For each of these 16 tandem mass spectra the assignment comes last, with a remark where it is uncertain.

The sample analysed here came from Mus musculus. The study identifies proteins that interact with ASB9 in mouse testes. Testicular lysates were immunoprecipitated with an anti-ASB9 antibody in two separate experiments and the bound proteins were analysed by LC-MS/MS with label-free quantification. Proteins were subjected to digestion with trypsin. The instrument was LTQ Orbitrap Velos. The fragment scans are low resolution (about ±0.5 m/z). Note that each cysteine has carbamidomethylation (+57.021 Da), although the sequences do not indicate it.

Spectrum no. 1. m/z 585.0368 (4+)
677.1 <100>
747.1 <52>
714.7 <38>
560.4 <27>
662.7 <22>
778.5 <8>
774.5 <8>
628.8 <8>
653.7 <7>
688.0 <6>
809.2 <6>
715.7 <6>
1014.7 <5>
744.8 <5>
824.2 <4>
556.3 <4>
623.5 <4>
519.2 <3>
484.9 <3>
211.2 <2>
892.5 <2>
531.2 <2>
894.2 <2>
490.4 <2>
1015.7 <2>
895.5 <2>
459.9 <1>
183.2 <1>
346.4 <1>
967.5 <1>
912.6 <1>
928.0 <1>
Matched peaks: 774.5 y12^2+, 824.2 y13^2+ +V, 892.5 y14^2+ +H, 1014.7 y16^2+ +PF, 677.1 y16^3+, 714.7 y17^3+ +L, 747.1 y18^3+ +P
ID: VPLPFHVEQEAREGEEWER - 90%
Elemental formula: C104H153N29O33 | Protein match: thioredoxin-dependent peroxiredoxin (Prdx4, B1AZS9) | Residues: 25-43 | Species: Mus musculus | Order not shown by the fragments: P4-F5, E8-R19

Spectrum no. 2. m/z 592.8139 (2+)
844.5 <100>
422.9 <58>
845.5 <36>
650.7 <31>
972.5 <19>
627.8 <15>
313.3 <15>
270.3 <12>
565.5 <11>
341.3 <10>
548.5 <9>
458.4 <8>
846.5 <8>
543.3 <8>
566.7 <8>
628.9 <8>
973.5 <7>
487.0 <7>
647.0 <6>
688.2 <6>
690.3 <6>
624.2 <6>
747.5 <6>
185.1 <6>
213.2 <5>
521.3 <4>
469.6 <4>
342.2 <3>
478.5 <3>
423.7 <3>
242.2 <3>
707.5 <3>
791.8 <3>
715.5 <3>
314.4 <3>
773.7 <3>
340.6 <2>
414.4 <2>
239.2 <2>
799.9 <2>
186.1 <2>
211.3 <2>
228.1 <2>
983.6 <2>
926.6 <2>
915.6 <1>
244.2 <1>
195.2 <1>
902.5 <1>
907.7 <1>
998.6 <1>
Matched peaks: 690.3 y5, 747.5 y6 +G, 844.5 y7 +P, 422.9 y7^2+, 458.4 y8^2+ +A, 972.5 y9 +G, 487.0 y9^2+, 543.3 y10^2+ +L, 213.2 b2 +VL, 270.3 b3 +G, 341.3 b4 +A, 195.2 b2-H2O, 242.2 a3, 313.3 a4, 845.5 y7 M+1, 973.5 y9 M+1
ID: VLGAPGNCIQR - 99%
Elemental formula: C49H85N17O15S | Order not shown by the fragments: N7-R11

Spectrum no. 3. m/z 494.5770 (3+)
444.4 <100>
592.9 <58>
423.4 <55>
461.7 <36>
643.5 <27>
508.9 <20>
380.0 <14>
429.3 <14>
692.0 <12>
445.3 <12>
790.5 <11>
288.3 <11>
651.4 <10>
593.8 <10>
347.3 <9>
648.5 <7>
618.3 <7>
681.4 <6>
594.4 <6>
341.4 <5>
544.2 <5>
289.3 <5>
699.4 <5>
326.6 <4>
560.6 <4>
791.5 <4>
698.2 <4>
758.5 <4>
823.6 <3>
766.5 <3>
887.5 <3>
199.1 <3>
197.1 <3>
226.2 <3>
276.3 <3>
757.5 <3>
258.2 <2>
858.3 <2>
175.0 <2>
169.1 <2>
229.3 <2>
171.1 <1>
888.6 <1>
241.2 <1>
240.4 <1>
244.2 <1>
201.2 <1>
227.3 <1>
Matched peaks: 508.9 y9^2+, 544.2 y10^2+ +A, 592.9 y11^2+ +P, 643.5 y12^2+ +T, 429.3 y12^3+, 692.0 y13^2+ +P, 461.7 y13^3+, 197.1 b2 +VP, 423.4 y12-H2O^3+
ID: VPTPAPQSASM[Oxidation]SHR - 98%
Elemental formula: C61H100N20O21S | Protein match: Stabilizer of axonemal microtubules 4 (Saxo4, A0A0R4J0F3) | Residues: 279-292 | Species: Mus musculus | Order not shown by the fragments: P6-R14

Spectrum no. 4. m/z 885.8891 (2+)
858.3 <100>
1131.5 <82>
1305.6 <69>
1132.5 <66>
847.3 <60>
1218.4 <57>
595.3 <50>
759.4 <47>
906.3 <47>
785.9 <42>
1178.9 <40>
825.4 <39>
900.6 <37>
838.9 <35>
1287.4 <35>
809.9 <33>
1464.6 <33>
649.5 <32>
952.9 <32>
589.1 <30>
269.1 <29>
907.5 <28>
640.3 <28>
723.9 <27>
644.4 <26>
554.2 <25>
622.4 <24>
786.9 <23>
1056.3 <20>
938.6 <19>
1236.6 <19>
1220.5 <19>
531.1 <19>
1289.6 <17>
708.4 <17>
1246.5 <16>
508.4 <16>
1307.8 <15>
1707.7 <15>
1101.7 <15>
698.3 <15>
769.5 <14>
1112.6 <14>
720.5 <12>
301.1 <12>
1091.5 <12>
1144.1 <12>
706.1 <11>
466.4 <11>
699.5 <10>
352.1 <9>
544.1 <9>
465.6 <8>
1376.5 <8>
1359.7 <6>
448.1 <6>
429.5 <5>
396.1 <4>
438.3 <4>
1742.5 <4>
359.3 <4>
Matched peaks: 906.3 y8, 1131.5 y10 +PQ, 1218.4 y11 +S, 1305.6 y12 +S, 1376.5 y13 +A, 785.9 y15^2+ +GH, 466.4 b5, 640.3 b7 +SS, 1464.6 b15, 644.4 y12-H2O^2+, 1359.7 y13-NH3, 847.3 b9-H2O, 438.3 a5, 907.5 y8 M+1, 1132.5 y10 M+1
ID: AEGHASSPQPQSEGTCK - 99%
Elemental formula: C70H111N23O29S | Protein match: Junctional cadherin 5-associated protein (Jcad, Q5DTX6) | Residues: 537-553 | Species: Mus musculus | Order not shown by the fragments: A1-E2, G3-H4, P8-Q9, P10-T15, C16-K17

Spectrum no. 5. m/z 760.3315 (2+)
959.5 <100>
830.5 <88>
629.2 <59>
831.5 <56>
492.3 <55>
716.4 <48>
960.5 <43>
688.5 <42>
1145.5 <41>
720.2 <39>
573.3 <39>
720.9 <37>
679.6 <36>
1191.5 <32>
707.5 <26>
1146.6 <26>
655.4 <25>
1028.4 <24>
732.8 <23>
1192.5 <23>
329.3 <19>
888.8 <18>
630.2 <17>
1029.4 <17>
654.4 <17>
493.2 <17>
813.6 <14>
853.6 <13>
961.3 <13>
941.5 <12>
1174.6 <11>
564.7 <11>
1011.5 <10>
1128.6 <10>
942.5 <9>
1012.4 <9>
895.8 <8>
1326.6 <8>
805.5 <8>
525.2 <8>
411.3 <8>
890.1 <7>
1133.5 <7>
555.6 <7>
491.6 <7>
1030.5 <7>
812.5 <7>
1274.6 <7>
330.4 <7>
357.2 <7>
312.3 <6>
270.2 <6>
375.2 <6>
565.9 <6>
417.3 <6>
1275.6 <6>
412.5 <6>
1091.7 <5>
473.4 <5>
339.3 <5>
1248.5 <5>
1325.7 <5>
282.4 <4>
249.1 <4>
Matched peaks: 329.3 y3 +GPR, 492.3 y4 +Y, 629.2 y5 +H, 716.4 y6 +S, 830.5 y7 +N, 959.5 y8 +E, 1145.5 y9 +W, 573.3 y9^2+, 1274.6 y10 +E, 688.5 y11^2+ +T, 375.2 b4, 1028.4 b9, 1191.5 b10 +Y, 1248.5 b11 +G, 312.3 y3-NH3, 812.5 y7-H2O, 941.5 y8-H2O, 357.2 b4-H2O, 1011.5 b9-NH3, 1174.6 b10-NH3, 493.2 y4 M+1, 630.2 y5 M+1, 831.5 y7 M+1, 942.5 y8-H2O M+1, 960.5 y8 M+1, 1029.4 b9 M+1, 1146.6 y9 M+1, 1192.5 b10 M+1, 1275.6 y10 M+1
ID: GSTEWENSHYGPR - 99%
Elemental formula: C65H90N20O23 | Protein match: Stabilizer of axonemal microtubules 4 (Saxo4, Q148A4) | Residues: 161-173 | Species: Mus musculus | Order not shown by the fragments: G1-S2, P12-R13

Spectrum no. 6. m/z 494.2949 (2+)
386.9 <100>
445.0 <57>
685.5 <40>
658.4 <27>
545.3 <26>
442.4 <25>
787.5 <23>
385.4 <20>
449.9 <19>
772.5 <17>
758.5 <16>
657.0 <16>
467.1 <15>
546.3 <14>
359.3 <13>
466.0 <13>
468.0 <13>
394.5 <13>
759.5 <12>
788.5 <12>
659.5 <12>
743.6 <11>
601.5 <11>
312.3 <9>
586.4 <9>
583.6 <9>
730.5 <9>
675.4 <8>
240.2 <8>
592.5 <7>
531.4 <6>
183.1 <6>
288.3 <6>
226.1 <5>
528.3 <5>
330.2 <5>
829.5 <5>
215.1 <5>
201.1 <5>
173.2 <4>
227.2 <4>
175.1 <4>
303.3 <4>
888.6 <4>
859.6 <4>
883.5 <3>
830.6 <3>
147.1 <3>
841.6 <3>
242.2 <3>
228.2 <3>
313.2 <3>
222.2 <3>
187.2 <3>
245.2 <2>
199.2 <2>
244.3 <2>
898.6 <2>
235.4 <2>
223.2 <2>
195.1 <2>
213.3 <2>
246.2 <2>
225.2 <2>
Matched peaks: 147.1 y1 +K, 303.3 y2 +R, 545.3 y4 +EL, 658.4 y5 +I, 787.5 y6 +E, 394.5 y6^2+, 888.6 y7 +T, 445.0 y7^2+, 201.1 b2 +VT, 330.2 b3 +E, 685.5 b6 +IEL, 841.6 b7 +R, 528.3 y4-NH3, 385.4 y6-H2O^2+, 183.1 b2-H2O, 312.3 b3-H2O, 173.2 a2, 659.5 y5 M+1, 788.5 y6 M+1
ID: VTEIELRK - 99%
Elemental formula: C43H78N12O14 | Protein match: Cleavage and polyadenylation specificity factor subunit 2 (Cpsf2, O35218) | Residues: 376-383 | Species: Mus musculus | Order not shown by the fragments: E5-L6

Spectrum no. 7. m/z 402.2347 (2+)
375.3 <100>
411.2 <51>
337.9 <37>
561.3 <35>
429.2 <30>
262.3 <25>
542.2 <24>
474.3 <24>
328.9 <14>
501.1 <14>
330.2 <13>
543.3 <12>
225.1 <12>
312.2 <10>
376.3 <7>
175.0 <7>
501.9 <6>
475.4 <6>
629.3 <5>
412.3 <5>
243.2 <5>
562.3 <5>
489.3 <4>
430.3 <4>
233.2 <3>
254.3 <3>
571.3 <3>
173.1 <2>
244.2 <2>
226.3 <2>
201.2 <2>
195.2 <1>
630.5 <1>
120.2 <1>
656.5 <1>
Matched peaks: 175.0 y1 +R, 262.3 y2 +S, 375.3 y3 +L, 474.3 y4 +V, 561.3 y5 +S, 337.9 y6^2+ +L, 243.2 b2 +[Acetyl]-SL, 330.2 b3 +S, 429.2 b4 +V, 542.2 b5 +L, 629.3 b6 +S, 328.9 y6-H2O^2+, 225.1 b2-H2O, 312.2 b3-H2O, 411.2 b4-H2O, 376.3 y3 M+1, 412.3 b4-H2O M+1, 430.3 b4 M+1, 475.4 y4 M+1, 562.3 y5 M+1, 630.5 b6 M+1
ID: [Acetyl]-SLSVLSR - 99%
Elemental formula: C34H62N10O12 | Protein match: F-actin-capping protein subunit alpha-3 (Capza3, P70190) | Residues: 2-8 | Species: Mus musculus | Order not shown by the fragments: none

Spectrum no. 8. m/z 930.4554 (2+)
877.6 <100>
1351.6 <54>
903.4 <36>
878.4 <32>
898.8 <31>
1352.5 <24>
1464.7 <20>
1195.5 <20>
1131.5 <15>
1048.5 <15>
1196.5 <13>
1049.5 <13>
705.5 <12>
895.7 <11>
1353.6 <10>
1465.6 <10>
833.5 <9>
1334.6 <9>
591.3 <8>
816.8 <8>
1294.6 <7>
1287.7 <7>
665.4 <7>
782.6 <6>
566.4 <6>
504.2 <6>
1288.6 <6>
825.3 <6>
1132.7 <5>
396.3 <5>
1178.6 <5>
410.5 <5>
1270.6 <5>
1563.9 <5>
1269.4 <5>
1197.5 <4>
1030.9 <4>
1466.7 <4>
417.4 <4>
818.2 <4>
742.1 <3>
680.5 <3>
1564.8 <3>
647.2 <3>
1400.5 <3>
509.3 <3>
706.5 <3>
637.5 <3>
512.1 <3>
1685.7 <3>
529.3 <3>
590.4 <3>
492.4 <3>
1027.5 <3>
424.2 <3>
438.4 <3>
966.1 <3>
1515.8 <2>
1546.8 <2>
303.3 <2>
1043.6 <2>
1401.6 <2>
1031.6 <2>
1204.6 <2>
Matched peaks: 504.2 y5, 591.3 y6 +S, 705.5 y7 +N, 833.5 y8 +Q, 1048.5 y10 +QS, 1195.5 y11 +M[Oxidation], 1294.6 y12 +V, 1351.6 y13 +G, 1464.7 y14 +I, 1563.9 y15 +V, 782.6 y15^2+, 396.3 b4, 509.3 b5 +I, 566.4 b6 +G, 665.4 b7 +V, 1027.5 b10 +M[Oxidation]QS, 1685.7 b17, 903.4 y9-NH3, 1334.6 y13-NH3, 1546.8 y15-NH3, 492.4 b5-NH3, 637.5 a7, 706.5 y7 M+1, 1196.5 y11 M+1, 1352.5 y13 M+1, 1465.6 y14 M+1, 1564.8 y15 M+1
ID: APQVIGVM[Oxidation]QSQNSSAGNR - 99%
Elemental formula: C74H126N26O28S | Protein match: Cleavage and polyadenylation specificity factor subunit 4 (Cpsf4, Q8BQZ5) | Residues: 160-177 | Species: Mus musculus | Order not shown by the fragments: A1-Q3, Q9-S10, S14-N17

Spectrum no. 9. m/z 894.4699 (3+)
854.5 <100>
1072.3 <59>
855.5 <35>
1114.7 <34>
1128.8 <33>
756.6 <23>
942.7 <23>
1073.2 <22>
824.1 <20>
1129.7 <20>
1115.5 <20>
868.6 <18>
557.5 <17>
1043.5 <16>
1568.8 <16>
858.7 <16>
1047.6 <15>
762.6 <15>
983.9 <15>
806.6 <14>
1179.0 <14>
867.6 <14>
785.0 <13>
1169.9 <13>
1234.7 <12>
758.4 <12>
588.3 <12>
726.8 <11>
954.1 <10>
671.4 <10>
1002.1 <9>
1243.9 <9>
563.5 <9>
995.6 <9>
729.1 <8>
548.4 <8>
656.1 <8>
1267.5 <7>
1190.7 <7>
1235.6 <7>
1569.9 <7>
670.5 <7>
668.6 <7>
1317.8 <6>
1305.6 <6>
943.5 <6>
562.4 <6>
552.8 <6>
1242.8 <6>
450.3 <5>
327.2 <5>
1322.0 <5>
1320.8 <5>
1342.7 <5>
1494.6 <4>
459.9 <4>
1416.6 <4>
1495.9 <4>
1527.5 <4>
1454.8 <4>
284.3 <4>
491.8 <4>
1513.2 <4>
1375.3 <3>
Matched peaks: 588.3 y5, 557.5 y10^2+, 806.6 y14^2+, 1043.5 y19^2+, 1072.3 y20^2+ +G, 1128.8 y21^2+ +I, 1234.7 y23^2+ +LV, 327.2 b3 +NVL, 1568.8 b15, 785.0 b15^2+, 1047.6 b20^2+, 942.7 y17^2+ or b10, 1569.9 b15 M+1
ID: NVLVIGTTGSQTHFLPEGELPLCAK - 90%
Elemental formula: C119H193N31O37S | Protein match: Protein DDI1 homolog 1 (Ddi1, Q9DAF3) | Residues: 353-377 | Species: Mus musculus | Order not shown by the fragments: N1-V2, T7-Q11, T12-L15, P16-L20, P21-K25

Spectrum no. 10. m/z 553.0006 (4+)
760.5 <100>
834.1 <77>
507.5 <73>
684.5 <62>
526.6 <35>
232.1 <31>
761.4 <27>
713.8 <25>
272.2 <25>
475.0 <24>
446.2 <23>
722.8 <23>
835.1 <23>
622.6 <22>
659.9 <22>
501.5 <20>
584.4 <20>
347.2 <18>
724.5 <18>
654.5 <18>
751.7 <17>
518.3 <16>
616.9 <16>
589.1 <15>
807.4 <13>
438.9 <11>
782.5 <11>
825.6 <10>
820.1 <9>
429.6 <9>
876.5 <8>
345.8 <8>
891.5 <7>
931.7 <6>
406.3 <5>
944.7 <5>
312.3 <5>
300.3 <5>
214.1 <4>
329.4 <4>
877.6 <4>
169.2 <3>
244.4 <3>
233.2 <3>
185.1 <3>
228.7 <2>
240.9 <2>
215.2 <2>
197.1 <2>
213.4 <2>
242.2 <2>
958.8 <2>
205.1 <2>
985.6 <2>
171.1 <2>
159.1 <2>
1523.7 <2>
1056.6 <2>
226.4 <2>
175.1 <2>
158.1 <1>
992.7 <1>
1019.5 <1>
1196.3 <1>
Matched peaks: 175.1 y1 +R, 232.1 y2 +G, 347.2 y3 +D, 446.2 y4 +V, 272.2 y5^2+ +P, 345.8 y6^2+ +F, 475.0 y8^2+ +EE, 807.4 y14^2+, 584.4 y15^3+ +H, 684.5 y17^3+ +WN, 782.5 b7, 760.5 b13^2+, 507.5 b13^3+, 834.1 b14^2+ +F, 214.1 y2-H2O, 622.6 y16^3+ or b11-H2O^2+, 751.7 b13-H2O^2+ or b13-NH3^2+
ID: ASWNHGEERGHEEFPVDGR - 99%
Elemental formula: C94H133N31O32 | Protein match: YLP motif-containing protein 1 (Ylpm1, D3YWX2) | Residues: 1186-1204 | Species: Mus musculus | Order not shown by the fragments: A1-S2, W3-N4, G6-E7, E8-H11

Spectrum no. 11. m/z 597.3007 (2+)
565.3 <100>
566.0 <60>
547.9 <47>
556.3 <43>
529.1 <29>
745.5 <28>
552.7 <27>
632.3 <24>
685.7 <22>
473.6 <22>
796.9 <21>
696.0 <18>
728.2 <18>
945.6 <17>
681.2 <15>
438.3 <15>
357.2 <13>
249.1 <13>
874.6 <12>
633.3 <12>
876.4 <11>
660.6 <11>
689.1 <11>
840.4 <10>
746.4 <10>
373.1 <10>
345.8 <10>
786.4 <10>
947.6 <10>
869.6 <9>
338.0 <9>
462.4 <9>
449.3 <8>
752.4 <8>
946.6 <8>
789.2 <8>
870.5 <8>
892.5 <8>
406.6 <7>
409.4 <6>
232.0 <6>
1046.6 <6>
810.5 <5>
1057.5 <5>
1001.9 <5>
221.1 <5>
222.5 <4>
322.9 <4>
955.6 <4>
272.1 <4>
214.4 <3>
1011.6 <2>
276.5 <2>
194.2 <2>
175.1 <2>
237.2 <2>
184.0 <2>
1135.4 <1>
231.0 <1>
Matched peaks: 175.1 y1 +R, 632.3 y5, 745.5 y6 +L, 874.6 y7 +E, 945.6 y8 +A, 473.6 y8^2+, 1046.6 y9 +T, 249.1 b2 +M[Oxidation]T, 449.3 b4 +AE, 231.0 b2-H2O, 221.1 a2, 633.3 y5 M+1, 746.4 y6 M+1, 946.6 y8 M+1
ID: M[Oxidation]TAELNNTKR - 99%
Elemental formula: C47H84N16O18S | Protein match: Centrosomal protein of 72 kDa (Cep72, Q9D3R3) | Residues: 501-510 | Species: Mus musculus | Order not shown by the fragments: N6-K9

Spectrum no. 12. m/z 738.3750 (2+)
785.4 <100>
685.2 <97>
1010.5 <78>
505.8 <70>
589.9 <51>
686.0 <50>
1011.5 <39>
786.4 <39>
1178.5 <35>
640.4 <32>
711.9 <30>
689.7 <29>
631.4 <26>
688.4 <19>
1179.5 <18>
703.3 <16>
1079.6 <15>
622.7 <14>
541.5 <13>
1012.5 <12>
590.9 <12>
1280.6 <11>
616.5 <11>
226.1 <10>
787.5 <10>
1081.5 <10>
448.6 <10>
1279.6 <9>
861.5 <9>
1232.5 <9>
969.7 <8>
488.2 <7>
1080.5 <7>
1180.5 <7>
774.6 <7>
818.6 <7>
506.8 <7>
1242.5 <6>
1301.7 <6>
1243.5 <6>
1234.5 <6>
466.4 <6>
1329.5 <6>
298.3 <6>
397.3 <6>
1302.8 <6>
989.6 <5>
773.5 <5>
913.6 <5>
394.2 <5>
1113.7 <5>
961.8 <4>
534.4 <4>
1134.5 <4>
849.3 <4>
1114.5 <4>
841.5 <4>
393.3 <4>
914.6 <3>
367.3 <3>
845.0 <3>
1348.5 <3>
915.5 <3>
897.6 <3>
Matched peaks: 688.4 y6, 785.4 y7 +P, 393.3 y7^2+, 913.6 y8 +Q, 1010.5 y9 +P, 505.8 y9^2+, 1081.5 y10 +A, 541.5 y10^2+, 1178.5 y11 +P, 589.9 y11^2+, 1279.6 y12 +T, 640.4 y12^2+, 298.3 b3 +VPT, 466.4 b5 +PA, 1301.7 b13, 631.4 y12-H2O^2+, 841.5 b9-H2O, 367.3 a4, 786.4 y7 M+1, 914.6 y8 M+1, 1011.5 y9 M+1, 1179.5 y11 M+1, 1302.8 b13 M+1
ID: VPTPAPQPASMSHR - 99%
Elemental formula: C63H102N20O19S | Protein match: Stabilizer of axonemal microtubules 4 (Saxo4, Q148A4) | Residues: 279-292 | Species: Mus musculus | Order not shown by the fragments: V1-P2, A9-H13

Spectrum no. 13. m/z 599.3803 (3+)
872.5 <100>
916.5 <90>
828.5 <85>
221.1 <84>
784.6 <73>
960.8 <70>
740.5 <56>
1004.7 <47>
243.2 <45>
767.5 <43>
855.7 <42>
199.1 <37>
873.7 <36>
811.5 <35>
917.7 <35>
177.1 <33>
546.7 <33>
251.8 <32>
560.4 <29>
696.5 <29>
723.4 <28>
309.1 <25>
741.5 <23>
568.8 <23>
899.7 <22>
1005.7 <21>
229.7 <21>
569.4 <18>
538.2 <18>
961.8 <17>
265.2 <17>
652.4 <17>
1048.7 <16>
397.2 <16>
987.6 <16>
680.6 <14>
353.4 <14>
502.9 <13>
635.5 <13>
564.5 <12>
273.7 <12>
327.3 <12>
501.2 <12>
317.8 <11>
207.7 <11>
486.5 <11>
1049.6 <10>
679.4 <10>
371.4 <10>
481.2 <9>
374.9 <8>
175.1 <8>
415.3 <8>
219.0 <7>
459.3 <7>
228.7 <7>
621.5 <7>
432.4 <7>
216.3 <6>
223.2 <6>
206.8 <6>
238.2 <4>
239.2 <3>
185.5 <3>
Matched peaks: no ion series assigned
ID: not identified

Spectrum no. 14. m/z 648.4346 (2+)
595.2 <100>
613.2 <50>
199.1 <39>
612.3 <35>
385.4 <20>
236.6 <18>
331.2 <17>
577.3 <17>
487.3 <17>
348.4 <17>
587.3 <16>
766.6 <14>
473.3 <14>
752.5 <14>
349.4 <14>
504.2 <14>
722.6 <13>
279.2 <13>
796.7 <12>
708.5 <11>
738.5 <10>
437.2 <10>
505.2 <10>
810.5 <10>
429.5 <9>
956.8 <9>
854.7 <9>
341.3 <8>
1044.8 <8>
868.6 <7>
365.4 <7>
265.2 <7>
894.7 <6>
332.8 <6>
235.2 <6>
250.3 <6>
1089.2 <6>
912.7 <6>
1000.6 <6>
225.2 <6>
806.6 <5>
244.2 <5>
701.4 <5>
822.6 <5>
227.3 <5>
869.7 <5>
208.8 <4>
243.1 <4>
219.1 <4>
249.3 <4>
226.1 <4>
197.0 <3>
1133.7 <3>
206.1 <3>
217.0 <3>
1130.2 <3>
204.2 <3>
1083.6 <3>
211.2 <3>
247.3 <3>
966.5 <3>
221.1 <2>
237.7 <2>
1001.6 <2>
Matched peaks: no ion series assigned
ID: unknown

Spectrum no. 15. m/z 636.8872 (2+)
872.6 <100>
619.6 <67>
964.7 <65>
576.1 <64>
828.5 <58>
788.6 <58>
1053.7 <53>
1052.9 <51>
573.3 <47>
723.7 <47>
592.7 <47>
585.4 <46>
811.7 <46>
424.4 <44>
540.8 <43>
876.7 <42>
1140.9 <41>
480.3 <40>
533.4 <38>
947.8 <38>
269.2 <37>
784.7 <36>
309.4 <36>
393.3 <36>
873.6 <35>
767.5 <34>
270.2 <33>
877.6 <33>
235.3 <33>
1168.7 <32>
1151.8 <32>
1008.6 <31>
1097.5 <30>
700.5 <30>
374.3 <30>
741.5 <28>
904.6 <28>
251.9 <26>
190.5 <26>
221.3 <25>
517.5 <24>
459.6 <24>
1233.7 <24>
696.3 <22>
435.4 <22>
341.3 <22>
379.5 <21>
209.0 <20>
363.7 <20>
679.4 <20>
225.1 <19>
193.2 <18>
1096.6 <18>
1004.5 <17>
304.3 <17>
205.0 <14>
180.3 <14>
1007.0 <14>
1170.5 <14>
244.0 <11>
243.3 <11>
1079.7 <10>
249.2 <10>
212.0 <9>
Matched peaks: no ion series assigned
ID: none found

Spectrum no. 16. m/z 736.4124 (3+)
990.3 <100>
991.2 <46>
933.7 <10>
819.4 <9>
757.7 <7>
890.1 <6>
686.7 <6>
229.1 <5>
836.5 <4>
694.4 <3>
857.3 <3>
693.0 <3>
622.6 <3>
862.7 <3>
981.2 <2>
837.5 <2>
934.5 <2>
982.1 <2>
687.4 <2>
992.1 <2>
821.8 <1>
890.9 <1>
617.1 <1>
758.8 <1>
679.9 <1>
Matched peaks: no ion series assigned
ID: no confident match